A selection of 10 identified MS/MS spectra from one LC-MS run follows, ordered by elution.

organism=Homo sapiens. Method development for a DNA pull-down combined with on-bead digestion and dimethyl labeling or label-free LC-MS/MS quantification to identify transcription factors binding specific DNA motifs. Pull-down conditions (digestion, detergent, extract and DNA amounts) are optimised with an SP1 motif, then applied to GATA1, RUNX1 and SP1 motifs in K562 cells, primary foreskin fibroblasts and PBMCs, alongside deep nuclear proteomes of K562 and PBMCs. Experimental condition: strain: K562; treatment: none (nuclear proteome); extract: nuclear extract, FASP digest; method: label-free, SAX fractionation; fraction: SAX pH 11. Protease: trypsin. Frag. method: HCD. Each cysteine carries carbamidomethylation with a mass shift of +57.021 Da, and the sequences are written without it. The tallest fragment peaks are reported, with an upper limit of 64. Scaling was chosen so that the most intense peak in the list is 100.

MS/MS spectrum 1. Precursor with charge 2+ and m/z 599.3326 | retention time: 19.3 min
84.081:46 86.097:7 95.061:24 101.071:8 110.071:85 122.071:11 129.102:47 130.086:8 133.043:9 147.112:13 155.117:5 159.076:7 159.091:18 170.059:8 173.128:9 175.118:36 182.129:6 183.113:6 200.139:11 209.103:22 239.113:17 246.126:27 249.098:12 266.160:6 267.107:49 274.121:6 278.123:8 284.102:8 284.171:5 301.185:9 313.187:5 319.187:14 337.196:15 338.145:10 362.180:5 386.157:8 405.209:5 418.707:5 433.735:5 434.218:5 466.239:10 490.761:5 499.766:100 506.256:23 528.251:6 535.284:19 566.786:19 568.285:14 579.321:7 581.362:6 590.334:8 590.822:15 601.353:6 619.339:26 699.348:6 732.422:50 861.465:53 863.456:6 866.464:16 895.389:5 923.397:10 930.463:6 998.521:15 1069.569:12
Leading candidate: KAHELITTER
Probability: 99%
Peaks accounted for:
- K-NH3 immonium, 84.081
- L/I immonium, 86.097
- H immonium, 110.071
- y1, 175.118
- b2-H2O, 182.129
- b2-NH3, 183.113
- b2, 200.139
- int(AH), 209.103
- int(HE-CO), 239.113
- int(HE-H2O), 249.098
- int(HE), 267.107
- b3-H2O, 319.187
- b3, 337.196
- int(AHE), 338.145
- y3, 405.209
- b4, 466.239
- y8-H2O++, 490.761
- y8++, 499.766
- y4, 506.256
- y9++, 535.284
- b5, 579.321
- prec-NH3++, 590.822
- y5, 619.339
- y6, 732.422
- y7, 861.465
- y8, 998.521
- y9, 1069.569

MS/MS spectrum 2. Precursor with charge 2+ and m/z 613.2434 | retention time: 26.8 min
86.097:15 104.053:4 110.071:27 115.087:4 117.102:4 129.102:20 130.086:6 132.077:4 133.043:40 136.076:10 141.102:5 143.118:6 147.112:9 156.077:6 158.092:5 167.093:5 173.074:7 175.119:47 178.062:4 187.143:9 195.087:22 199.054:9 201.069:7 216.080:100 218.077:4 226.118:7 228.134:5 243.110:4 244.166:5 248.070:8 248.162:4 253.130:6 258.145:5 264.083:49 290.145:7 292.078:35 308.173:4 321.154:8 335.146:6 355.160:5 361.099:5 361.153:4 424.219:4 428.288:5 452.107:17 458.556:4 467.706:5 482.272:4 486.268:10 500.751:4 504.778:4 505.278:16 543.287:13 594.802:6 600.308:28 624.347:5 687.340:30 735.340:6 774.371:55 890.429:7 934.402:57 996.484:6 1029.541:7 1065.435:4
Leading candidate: CMCSSGGPVDR
Probability: 99%
Peaks accounted for:
- M immonium, 104.053
- a1, 133.043
- y1-NH3, 158.092
- y1, 175.119
- int(CS), 248.070
- a2, 264.083
- y2, 290.145
- b2, 292.078
- b3, 452.107
- y9++, 467.706
- y4, 486.268
- y5, 543.287
- y6, 600.308
- y7, 687.340
- y8, 774.371
- y9, 934.402
- y10, 1065.435

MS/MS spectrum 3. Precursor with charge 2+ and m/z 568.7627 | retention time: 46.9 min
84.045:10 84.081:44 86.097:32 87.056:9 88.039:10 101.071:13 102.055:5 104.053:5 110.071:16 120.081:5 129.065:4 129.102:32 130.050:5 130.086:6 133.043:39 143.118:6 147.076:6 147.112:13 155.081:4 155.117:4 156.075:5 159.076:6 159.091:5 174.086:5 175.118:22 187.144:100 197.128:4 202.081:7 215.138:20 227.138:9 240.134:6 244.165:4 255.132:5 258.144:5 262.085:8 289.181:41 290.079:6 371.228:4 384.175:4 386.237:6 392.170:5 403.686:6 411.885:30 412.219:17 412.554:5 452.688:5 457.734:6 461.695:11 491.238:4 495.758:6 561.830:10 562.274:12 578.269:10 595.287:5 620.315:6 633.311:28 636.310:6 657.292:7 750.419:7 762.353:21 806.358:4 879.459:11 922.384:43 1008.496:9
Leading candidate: TLCEACNIR
Probability: 99%
Peaks accounted for:
- E-H2O immonium, 84.045
- L/I immonium, 86.097
- N immonium, 87.056
- E immonium, 102.055
- C(cam) immonium, 133.043
- y1, 175.118
- a2, 187.144
- b2-H2O, 197.128
- b2, 215.138
- y7-H2O++, 452.688
- y7++, 461.695
- y4, 562.274
- y5, 633.311
- y6, 762.353
- y7, 922.384

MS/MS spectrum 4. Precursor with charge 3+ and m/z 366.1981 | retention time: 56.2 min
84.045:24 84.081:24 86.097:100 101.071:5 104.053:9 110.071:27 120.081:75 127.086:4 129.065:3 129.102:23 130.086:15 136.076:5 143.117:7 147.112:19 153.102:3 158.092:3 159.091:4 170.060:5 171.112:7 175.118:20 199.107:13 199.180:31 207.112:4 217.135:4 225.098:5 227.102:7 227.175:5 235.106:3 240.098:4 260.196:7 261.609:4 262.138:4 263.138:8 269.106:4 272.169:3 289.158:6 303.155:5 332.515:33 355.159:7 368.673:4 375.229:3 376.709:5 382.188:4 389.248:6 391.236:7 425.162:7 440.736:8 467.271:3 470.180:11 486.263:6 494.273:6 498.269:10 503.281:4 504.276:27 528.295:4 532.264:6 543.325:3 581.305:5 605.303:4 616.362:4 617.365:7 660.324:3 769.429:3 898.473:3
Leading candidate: TPEQLHMLK
Probability: 99%
Peaks accounted for:
- E-H2O immonium, 84.045
- K-NH3 immonium, 84.081
- L/I immonium, 86.097
- Q immonium, 101.071
- M immonium, 104.053
- H immonium, 110.071
- y1-H2O, 129.102
- y1-NH3, 130.086
- y1, 147.112
- a2, 171.112
- b2, 199.107
- y2, 260.196
- y8+++, 332.515
- int(PEQ), 355.159
- y6-NH3++, 376.709
- int(LHM), 382.188
- y3, 391.236
- y7-H2O++, 440.736
- y8++, 498.269
- y4, 528.295
- int(PEQLH), 605.303
- y6, 769.429
- y7, 898.473

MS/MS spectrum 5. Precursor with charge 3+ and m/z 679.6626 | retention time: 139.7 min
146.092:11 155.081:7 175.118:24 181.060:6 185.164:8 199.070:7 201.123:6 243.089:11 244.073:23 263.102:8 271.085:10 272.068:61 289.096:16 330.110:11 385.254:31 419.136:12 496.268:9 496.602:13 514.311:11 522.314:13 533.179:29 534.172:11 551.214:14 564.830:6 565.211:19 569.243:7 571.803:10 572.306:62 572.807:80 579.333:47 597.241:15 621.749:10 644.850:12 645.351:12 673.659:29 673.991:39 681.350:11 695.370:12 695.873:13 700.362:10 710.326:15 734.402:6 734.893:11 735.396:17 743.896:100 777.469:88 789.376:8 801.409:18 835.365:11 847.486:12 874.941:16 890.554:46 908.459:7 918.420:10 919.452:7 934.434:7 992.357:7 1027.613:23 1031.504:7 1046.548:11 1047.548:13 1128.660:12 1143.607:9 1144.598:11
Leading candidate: QCFDPTCTHIVVGHPLR
Probability: 99%
Peaks accounted for:
- y1, 175.118
- int(FD), 263.102
- b2-H2O, 271.085
- b2-NH3, 272.068
- b2, 289.096
- y3, 385.254
- b3-NH3, 419.136
- y9++, 514.311
- y4, 522.314
- b4-H2O, 533.179
- y10++, 564.830
- b9-H2O++, 565.211
- y5, 579.333
- int(PTCTH), 597.241
- b10-H2O++, 621.749
- y11++, 644.850
- y11++ iso1, 645.351
- prec-H2O+++, 673.659
- prec-NH3+++, 673.991
- y12++, 695.370
- y12++ iso1, 695.873
- int(PTCTHI), 710.326
- y13-H2O++, 734.893
- y13-H2O++ iso1, 735.396
- y13++, 743.896
- y7, 777.469
- y14++, 801.409
- y15++, 874.941
- y8, 890.554
- b8-H2O, 992.357
- y9, 1027.613
- y10, 1128.660

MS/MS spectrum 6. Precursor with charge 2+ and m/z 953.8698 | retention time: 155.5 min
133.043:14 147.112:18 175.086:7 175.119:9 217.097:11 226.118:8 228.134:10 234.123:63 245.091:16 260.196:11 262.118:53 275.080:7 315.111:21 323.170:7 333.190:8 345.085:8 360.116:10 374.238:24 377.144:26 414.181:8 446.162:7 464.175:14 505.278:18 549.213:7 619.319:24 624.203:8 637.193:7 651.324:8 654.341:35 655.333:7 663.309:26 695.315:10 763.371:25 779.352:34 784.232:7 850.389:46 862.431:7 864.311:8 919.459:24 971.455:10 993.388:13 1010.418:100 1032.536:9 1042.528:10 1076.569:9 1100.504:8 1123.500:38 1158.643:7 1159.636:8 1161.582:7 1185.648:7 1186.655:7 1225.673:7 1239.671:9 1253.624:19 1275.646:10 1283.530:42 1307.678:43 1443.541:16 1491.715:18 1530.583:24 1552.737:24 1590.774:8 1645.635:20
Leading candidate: NFDSCCICACNMNIK
Probability: 99%
Peaks accounted for:
- C(cam) immonium, 133.043
- y1, 147.112
- int(NI), 228.134
- a2, 234.123
- b2-NH3, 245.091
- y2, 260.196
- b2, 262.118
- int(CN), 275.080
- b3-NH3, 360.116
- y3, 374.238
- b3, 377.144
- b4-H2O, 446.162
- b4, 464.175
- y4, 505.278
- y5, 619.319
- b5, 624.203
- y6, 779.352
- b6, 784.232
- y7, 850.389
- y8-NH3, 993.388
- y8, 1010.418
- y9, 1123.500
- y10, 1283.530
- y12, 1530.583
- y13, 1645.635

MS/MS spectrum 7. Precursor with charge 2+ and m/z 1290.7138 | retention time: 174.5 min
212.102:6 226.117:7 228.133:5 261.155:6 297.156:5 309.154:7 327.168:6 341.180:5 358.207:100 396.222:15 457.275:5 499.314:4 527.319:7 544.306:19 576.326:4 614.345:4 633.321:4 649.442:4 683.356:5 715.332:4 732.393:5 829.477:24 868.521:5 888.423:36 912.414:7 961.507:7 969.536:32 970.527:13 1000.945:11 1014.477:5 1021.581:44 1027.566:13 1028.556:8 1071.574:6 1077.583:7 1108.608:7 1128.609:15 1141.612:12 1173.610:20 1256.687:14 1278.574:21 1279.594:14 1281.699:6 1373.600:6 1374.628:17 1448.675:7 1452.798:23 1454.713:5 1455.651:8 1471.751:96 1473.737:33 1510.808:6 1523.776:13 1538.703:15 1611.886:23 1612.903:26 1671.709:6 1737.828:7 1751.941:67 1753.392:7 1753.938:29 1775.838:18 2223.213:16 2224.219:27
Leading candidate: LSVGAVSSKPTTPTIATPQTVSVPNK
Probability: 90%
Peaks accounted for:
- int(VGA), 228.133
- y2, 261.155
- y3-NH3, 341.180
- y3, 358.207
- y4, 457.275
- b6, 527.319
- y5, 544.306
- b7, 614.345
- b8-H2O, 683.356
- b9, 829.477
- y9, 969.536
- b11, 1027.566
- b12, 1128.609
- y11, 1141.612
- prec-H2O++, 1281.699
- y14, 1452.798
- b17, 1611.886
- y17, 1751.941
- b23, 2223.213
- y22, 2224.219

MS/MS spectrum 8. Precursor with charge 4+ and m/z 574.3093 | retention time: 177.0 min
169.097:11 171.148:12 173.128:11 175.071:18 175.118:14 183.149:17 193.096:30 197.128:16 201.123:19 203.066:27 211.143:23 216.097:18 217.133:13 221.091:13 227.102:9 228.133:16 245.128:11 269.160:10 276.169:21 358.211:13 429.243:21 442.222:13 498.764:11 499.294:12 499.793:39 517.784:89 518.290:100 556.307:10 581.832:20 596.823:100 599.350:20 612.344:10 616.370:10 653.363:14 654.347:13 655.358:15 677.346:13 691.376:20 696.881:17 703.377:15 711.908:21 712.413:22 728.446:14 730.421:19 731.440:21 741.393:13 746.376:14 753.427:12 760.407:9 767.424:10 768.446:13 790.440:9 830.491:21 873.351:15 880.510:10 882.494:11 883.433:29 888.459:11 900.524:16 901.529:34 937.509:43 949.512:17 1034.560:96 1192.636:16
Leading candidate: SDLNTNNLLFKPPVESHIQK
Probability: 99%
Peaks accounted for:
- a2, 175.071
- b2, 203.066
- y9++, 517.784
- y9++ iso1, 518.290
- y10++, 581.832
- y5, 612.344
- y12++, 711.908
- y12++ iso1, 712.413
- y6, 741.393
- y13++, 768.446
- y15++, 882.494
- y8, 937.509
- y9, 1034.560

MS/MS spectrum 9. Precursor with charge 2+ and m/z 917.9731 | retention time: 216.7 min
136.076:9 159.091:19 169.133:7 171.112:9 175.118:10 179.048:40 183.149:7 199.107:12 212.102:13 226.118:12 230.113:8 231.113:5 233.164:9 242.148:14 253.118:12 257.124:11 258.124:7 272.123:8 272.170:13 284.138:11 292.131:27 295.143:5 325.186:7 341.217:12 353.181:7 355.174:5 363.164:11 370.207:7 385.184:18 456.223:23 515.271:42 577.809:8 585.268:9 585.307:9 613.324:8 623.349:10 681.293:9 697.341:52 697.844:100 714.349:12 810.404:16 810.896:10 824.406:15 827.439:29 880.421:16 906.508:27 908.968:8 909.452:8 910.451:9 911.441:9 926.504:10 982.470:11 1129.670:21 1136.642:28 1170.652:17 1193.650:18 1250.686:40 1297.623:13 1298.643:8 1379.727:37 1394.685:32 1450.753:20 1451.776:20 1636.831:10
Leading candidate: TPWAEGGPLVLEAQNPR
Probability: 99%
Peaks accounted for:
- W immonium, 159.091
- a2, 171.112
- y1, 175.118
- b2, 199.107
- int(GGP), 212.102
- y2, 272.170
- int(GGPL), 325.186
- int(PWA), 355.174
- b3, 385.184
- b4, 456.223
- b5, 585.268
- y5, 585.307
- b7-H2O, 681.293
- y6, 714.349
- y7-NH3, 810.404
- y7, 827.439
- prec-H2O++, 908.968
- b9, 909.452
- b9 iso1, 910.451
- y8, 926.504
- y10, 1136.642
- y11, 1193.650
- y12, 1250.686
- y13, 1379.727
- y14, 1450.753
- y15, 1636.831

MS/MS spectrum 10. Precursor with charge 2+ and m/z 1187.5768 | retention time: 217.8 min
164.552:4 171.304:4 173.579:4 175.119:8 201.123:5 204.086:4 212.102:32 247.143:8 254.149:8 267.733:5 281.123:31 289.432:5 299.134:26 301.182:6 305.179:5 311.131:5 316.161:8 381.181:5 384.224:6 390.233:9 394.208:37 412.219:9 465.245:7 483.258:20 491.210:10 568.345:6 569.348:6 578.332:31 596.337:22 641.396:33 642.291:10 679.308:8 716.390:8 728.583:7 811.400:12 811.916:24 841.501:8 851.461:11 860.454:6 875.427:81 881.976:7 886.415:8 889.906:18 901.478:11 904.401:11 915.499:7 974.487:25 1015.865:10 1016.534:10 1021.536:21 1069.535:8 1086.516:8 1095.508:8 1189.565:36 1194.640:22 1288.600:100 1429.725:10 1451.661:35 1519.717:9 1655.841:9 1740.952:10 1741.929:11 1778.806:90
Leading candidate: ALPNSLPTEYPGCVPVCEGVSK
Probability: 90%
Peaks accounted for:
- int(SL), 201.123
- int(PN), 212.102
- int(PNS-H2O), 281.123
- int(PNS), 299.134
- y4, 390.233
- int(LPNS), 412.219
- b5-H2O, 465.245
- b5, 483.258
- int(PTEY), 491.210
- a6, 568.345
- b6-H2O, 578.332
- b6, 596.337
- int(PVCEGV), 642.291
- y6, 679.308
- y8, 875.427
- y16++, 889.906
- y9, 974.487
- y20-H2O++, 1086.516
- y20++, 1095.508
- y12, 1288.600
- y13, 1451.661
- y16, 1778.806